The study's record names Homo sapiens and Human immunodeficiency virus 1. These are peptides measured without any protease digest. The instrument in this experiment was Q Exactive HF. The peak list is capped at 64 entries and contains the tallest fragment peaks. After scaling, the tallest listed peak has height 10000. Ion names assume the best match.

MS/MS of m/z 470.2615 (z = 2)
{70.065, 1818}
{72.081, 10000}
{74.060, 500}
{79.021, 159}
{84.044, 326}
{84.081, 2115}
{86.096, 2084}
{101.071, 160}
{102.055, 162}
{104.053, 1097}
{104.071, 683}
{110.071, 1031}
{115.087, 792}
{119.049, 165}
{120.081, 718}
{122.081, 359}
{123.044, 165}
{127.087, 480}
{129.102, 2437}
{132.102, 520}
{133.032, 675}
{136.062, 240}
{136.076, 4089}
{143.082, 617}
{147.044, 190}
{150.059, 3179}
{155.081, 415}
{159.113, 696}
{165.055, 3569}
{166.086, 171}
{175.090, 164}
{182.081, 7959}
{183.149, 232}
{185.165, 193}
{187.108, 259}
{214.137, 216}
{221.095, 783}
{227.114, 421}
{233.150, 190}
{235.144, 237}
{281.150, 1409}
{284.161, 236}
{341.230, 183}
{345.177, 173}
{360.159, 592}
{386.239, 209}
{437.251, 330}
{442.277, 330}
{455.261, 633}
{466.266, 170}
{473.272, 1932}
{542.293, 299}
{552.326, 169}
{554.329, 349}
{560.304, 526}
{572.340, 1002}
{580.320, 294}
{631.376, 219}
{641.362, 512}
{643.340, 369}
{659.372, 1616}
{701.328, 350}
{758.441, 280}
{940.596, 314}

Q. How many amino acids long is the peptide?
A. 9 residues.

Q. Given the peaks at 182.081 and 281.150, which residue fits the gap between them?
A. Delta = 99.069; match: valine (V) (residue mass 99.068).

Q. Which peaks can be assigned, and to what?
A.
182.081  y1
281.150  y2
187.108  b2
386.239  b4
473.272  b5
560.304  b6
659.372  b7
758.441  b8
455.261  b5-H2O
542.293  b6-H2O
641.362  b7-H2O
159.113  a2
631.376  a7
345.177  ASSV internal
72.081  V immonium
84.081  K-NH3 immonium
136.076  Y immonium

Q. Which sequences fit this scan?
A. SVKASSVVY
Confidence: 99%

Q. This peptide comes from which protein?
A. Phosphatidylinositol 4-kinase alpha (PI4KA, P42356, Homo sapiens), residues 683 to 691.